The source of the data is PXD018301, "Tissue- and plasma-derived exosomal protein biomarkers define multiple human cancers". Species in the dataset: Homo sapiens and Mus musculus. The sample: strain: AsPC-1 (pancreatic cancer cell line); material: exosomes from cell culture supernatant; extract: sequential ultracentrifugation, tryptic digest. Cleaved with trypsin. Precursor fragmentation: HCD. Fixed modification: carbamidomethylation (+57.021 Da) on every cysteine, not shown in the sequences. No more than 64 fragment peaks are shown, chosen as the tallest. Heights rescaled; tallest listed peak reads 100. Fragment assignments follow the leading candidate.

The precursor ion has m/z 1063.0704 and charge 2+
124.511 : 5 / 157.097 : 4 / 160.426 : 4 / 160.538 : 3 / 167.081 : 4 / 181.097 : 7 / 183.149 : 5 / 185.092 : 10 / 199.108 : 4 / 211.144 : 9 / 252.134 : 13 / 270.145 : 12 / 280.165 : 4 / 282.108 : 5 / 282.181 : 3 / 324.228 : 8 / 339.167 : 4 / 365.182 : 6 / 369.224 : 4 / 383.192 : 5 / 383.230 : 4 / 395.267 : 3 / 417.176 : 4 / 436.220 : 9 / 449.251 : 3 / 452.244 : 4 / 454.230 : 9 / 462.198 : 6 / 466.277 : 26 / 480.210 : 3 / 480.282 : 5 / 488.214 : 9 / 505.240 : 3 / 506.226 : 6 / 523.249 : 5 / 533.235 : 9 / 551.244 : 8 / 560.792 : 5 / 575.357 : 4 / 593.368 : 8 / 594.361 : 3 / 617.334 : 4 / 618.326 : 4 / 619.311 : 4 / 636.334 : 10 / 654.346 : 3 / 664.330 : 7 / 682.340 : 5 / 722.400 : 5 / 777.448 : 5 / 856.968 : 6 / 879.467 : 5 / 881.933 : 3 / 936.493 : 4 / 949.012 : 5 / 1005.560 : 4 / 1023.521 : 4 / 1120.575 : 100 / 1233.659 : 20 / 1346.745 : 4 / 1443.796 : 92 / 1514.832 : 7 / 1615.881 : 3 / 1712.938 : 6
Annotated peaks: {"369.22": "y3 +PPR", "466.28": "y4 +P", "879.47": "y8", "936.49": "y9 +G", "1023.52": "y10 +S", "1120.58": "y11 +P", "560.79": "y11 2+", "1233.66": "y12 +L", "617.33": "y12 2+", "1346.75": "y13 +I", "1443.80": "y14 +P", "722.40": "y14 2+", "1514.83": "y15 +A", "1615.88": "y16 +T", "1712.94": "y17 +P", "856.97": "y17 2+", "949.01": "y19 2+ +PS", "682.34": "b7", "1005.56": "b10 +PIL", "449.25": "y4-NH3", "664.33": "b7-H2O", "654.35": "a7", "157.10": "PS-CO internal", "167.08": "PS-H2O internal", "181.10": "PT-H2O internal", "183.15": "PI-CO internal", "185.09": "PS internal", "199.11": "PT internal", "211.14": "PI internal", "252.13": "PTA-H2O internal", "270.15": "PTA internal", "282.18": "API internal", "324.23": "PIL internal", "339.17": "PSGP internal", "383.19": "PSPT internal", "383.23": "TAPI internal", "395.27": "APIL internal", "454.23": "PSPTA internal", "480.28": "PTAPI internal", "593.37": "PTAPIL internal"}
Best candidate: LS[+27.9949]PSPTAPILPSGPSTQPPPR [about even, 40%] or [+27.9949]-LSPSPTAPILPSGPSTQPPPR [about even, 40%] or LSPS[+27.9949]PTAPILPSGPSTQPPPR [less likely, 10%]
Same sequence; the site is what is uncertain.